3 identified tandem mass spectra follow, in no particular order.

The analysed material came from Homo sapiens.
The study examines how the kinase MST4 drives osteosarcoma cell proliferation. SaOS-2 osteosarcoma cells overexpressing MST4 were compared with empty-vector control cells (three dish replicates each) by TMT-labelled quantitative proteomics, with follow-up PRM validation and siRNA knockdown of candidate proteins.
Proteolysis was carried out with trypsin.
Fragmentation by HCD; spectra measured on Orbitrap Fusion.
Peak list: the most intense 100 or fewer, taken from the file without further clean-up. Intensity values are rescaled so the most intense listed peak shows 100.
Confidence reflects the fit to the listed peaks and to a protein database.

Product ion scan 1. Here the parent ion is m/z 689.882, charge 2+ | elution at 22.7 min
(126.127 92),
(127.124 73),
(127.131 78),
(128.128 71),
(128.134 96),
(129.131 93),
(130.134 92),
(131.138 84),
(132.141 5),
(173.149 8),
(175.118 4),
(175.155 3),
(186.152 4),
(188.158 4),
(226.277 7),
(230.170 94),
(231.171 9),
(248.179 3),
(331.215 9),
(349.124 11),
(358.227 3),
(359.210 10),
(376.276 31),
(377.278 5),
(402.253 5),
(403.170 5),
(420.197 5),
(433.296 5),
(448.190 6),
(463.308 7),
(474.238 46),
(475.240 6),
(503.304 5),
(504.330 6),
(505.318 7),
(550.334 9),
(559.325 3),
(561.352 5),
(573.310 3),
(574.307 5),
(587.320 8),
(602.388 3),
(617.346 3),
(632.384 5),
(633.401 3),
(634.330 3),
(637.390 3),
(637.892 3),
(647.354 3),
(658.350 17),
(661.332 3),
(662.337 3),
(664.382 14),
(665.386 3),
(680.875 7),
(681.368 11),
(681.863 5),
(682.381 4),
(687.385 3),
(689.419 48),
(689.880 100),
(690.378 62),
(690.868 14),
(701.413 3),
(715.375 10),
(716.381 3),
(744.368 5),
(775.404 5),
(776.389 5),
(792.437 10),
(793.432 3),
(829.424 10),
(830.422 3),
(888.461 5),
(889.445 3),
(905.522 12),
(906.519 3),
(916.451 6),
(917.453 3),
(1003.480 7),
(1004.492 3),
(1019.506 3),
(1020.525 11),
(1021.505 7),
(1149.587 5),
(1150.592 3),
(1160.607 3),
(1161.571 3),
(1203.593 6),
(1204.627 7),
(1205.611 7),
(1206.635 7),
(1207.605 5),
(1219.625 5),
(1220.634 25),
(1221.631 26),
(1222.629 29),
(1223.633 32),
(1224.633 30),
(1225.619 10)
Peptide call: (tmt)-EDIQNSSK(tmt)
Assignment confidence: 99%
Modifications: a TMT 6/10/11-plex tag on the N-terminus and a TMT 6/10/11-plex tag on K8
Chemical formula: C52[13C]8H101N13[15N]2O21
Cleavages seen: 7 of 7
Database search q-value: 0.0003
Protein's organism: Homo sapiens
Matched peaks: 126.127 = reporter | 127.124 = reporter | 127.131 = reporter | 128.128 = reporter | 128.134 = reporter | 129.131 = reporter | 130.134 = reporter | 131.138 = reporter | 132.141 = reporter 13C | 230.170 = cleaved tag | 231.171 = cleaved tag 13C | 331.215 = a1 | 359.210 = b1 | 376.276 = y1 | 377.278 = y1 13C | 463.308 = y2 | 474.238 = b2 | 475.240 = b2 13C | 550.334 = y3 | 559.325 = a3 | 587.320 = b3 | 647.354 = y4-NH3 | 664.382 = y4 | 665.386 = y4 13C | 680.875 = precursor-H2O²⁺ | 681.368 = precursor-NH3²⁺ | 687.385 = a4 | 689.880 = precursor²⁺ | 690.378 = precursor²⁺ 13C | 715.375 = b4 | 716.381 = b4 13C | 775.404 = y5-NH3 | 792.437 = y5 | 829.424 = b5 | 830.422 = b5 13C | 888.461 = a6 | 905.522 = y6 | 906.519 = y6 13C | 916.451 = b6 | 917.453 = b6 13C | 1003.480 = b7 | 1004.492 = b7 13C

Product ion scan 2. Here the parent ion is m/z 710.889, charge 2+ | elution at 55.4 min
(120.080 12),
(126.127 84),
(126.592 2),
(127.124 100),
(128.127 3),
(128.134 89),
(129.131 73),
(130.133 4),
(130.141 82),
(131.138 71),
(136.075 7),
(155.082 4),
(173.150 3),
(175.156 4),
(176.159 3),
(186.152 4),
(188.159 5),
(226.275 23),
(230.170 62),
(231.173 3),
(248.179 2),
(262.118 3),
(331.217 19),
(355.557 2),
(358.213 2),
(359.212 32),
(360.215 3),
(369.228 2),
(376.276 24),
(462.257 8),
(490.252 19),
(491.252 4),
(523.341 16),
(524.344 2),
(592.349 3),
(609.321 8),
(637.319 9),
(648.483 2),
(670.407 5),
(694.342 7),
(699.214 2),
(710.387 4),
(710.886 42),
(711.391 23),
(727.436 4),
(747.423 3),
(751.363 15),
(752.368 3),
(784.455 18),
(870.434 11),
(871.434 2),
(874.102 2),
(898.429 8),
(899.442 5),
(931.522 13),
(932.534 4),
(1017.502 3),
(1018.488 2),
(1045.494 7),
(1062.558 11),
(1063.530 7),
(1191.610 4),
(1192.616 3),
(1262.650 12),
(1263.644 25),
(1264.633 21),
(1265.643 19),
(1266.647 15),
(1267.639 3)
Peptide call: (tmt)-EMFGGFFK(tmt)
Assignment confidence: 99%
Modifications: a TMT 6/10/11-plex tag on the N-terminus and a TMT 6/10/11-plex tag on K8
Chemical formula: C63[13C]8H103N11[15N]2O15S
Cleavages seen: 7 of 7
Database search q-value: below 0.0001
Protein's organism: Homo sapiens
Matched peaks: 120.080 = imm F | 126.127 = reporter | 127.124 = reporter | 128.127 = reporter | 128.134 = reporter | 129.131 = reporter | 130.133 = reporter | 130.141 = reporter | 131.138 = reporter | 230.170 = cleaved tag | 231.173 = cleaved tag 13C | 262.118 = internal-FGG | 331.217 = a1 | 359.212 = b1 | 360.215 = b1 13C | 376.276 = y1 | 462.257 = a2 | 490.252 = b2 | 491.252 = b2 13C | 523.341 = y2 | 524.344 = y2 13C | 609.321 = a3 | 637.319 = b3 | 670.407 = y3 | 694.342 = b4 | 710.886 = precursor²⁺ | 711.391 = precursor²⁺ 13C | 727.436 = y4 | 751.363 = b5 | 752.368 = b5 13C | 784.455 = y5 | 870.434 = a6 | 871.434 = a6 13C | 898.429 = b6 | 931.522 = y6 | 1017.502 = a7 | 1045.494 = b7 | 1062.558 = y7

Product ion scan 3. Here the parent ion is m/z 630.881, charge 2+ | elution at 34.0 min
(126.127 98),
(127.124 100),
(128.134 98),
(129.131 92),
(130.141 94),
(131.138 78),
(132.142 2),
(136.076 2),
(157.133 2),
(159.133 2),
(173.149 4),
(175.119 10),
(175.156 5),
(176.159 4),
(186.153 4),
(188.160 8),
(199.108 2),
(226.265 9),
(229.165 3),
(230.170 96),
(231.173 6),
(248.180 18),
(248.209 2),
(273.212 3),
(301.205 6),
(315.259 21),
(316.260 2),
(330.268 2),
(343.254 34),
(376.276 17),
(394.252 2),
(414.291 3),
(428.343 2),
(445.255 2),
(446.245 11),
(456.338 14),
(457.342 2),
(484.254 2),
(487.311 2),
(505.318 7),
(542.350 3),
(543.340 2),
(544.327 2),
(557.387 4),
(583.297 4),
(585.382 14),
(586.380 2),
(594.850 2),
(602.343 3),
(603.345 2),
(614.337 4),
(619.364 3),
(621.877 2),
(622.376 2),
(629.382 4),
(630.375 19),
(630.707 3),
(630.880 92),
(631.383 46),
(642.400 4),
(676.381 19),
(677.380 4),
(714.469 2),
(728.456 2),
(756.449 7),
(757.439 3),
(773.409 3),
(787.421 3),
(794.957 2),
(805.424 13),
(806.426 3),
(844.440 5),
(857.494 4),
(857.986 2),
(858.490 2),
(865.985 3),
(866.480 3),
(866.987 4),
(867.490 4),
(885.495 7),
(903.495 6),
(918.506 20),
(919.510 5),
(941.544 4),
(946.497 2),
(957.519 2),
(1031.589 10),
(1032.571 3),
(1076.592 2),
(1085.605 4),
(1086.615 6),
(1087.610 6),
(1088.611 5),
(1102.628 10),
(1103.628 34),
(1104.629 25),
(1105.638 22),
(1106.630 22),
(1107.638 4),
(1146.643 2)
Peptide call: (tmt)-LLEGNEK(tmt)
Assignment confidence: 99%
Modifications: a TMT 6/10/11-plex tag on the N-terminus and a TMT 6/10/11-plex tag on K7
Chemical formula: C50[13C]8H99N11[15N]2O17
Cleavages seen: 6 of 6
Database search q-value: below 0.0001
Protein's organism: Homo sapiens
Matched peaks: 126.127 = reporter | 127.124 = reporter | 128.134 = reporter | 129.131 = reporter | 130.141 = reporter | 131.138 = reporter | 132.142 = reporter 13C | 230.170 = cleaved tag | 231.173 = cleaved tag 13C | 315.259 = a1 | 316.260 = a1 13C | 343.254 = b1 | 376.276 = y1 | 428.343 = a2 | 456.338 = b2 | 457.342 = b2 13C | 487.311 = y2-H2O | 505.318 = y2 | 557.387 = a3 | 585.382 = b3 | 586.380 = b3 13C | 619.364 = y3 | 621.877 = precursor-H2O²⁺ | 622.376 = precursor-H2O²⁺ 13C | 630.880 = precursor²⁺ | 631.383 = precursor²⁺ 13C | 642.400 = b4 | 676.381 = y4 | 677.380 = y4 13C | 756.449 = b5 | 787.421 = y5-H2O | 805.424 = y5 | 806.426 = y5 13C | 857.494 = a6 | 885.495 = b6 | 918.506 = y6 | 919.510 = y6 13C